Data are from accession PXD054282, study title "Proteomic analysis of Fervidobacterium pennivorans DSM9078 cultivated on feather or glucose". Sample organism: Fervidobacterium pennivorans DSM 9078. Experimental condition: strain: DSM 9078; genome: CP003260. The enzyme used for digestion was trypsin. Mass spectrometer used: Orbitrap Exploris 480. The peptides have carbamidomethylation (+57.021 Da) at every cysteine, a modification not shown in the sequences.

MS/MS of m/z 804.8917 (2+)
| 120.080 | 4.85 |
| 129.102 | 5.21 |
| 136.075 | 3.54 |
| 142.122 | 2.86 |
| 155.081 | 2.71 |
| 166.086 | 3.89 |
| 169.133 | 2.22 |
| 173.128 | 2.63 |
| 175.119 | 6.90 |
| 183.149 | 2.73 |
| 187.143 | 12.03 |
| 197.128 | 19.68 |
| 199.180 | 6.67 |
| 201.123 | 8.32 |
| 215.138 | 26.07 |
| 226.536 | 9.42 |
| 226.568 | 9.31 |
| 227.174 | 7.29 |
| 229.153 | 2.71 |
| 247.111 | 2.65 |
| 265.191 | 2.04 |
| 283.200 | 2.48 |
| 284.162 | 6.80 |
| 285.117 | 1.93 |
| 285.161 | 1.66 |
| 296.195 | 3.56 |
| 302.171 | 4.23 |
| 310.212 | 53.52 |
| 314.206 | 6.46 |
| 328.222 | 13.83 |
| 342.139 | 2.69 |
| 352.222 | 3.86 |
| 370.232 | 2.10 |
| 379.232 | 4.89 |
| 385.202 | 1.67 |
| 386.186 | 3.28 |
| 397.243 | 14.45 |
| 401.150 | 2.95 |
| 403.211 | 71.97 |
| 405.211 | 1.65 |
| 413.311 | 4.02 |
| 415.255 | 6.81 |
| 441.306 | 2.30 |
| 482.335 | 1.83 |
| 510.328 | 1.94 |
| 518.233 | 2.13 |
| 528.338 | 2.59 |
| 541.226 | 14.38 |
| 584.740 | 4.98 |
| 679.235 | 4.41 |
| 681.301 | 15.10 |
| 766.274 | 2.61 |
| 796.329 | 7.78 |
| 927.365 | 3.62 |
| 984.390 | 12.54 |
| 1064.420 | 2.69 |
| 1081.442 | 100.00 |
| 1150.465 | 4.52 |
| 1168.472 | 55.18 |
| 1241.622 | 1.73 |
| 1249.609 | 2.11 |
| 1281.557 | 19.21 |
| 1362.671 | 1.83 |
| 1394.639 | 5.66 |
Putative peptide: LTLLSPGMDYDPMR
Confidence in the match: very high
Modifications: none; Chemical formula: C70H113N17O22S2; Calculated mass: 1607.7688 Da; Mass error: +0.1 ppm; Intensity explained: 83%; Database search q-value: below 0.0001; Species: Fervidobacterium pennivorans; Measured neutral mass: 1607.769 Da; Residues the ladder does not order: L1-T2, P12-M13
Labelled peaks: 175.119 is y1 | 403.211 is y3 | 518.233 is y4 | 681.301 is y5 | 796.329 is y6 | 927.365 is y7 | 984.390 is y8 | 1081.442 is y9 | 541.226 is y9²⁺ | 1168.472 is y10 | 584.740 is y10²⁺ | 1281.557 is y11 | 1394.639 is y12 | 215.138 is b2 | 328.222 is b3 | 441.306 is b4 | 528.338 is b5 | 385.202 is y3-H2O | 386.186 is y3-NH3 | 1064.420 is y9-NH3 | 1150.465 is y10-H2O | 197.128 is b2-H2O | 310.212 is b3-H2O | 510.328 is b5-H2O | 187.143 is a2 | 413.311 is a4 | 155.081 is int. PG | 173.128 is int. LS-CO | 199.180 is int. LL-CO | 201.123 is int. LS | 227.174 is int. LL | 296.195 is int. LLS-H2O | 314.206 is int. LLS | 401.150 is int. PGMD | 415.255 is int. TLLS | 679.235 is int. PGMDYD | 136.075 is immonium Y